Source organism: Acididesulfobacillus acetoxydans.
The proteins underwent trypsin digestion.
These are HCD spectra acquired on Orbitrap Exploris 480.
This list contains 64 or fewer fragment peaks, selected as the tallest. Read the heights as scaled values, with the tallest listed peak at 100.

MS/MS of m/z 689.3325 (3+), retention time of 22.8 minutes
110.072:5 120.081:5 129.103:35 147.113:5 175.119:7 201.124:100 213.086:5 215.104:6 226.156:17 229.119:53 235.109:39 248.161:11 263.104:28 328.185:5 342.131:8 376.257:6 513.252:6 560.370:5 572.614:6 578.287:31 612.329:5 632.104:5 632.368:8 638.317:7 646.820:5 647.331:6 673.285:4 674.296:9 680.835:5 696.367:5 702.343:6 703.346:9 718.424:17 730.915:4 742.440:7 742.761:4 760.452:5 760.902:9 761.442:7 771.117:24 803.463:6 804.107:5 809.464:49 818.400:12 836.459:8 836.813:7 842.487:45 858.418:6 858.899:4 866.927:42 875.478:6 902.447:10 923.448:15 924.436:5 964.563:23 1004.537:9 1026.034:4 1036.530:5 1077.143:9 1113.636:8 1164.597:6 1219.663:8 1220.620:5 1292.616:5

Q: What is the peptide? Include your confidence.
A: DFAPDEVQQISSHVNHSR
How sure: very strong, 99%

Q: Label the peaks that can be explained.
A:
110.07  Imm-H
120.08  Imm-F
175.12  y1
235.11  a2
263.10  b2
342.13  int(PDE)
513.25  y4
578.29  y15³⁺
612.33  y5
638.32  y11-NH3²⁺
646.82  y11²⁺
696.37  y12²⁺
818.40  y14²⁺
858.42  y15-NH3²⁺
866.93  y15²⁺
902.45  y16²⁺
923.45  y8
1036.53  y9
1164.60  y10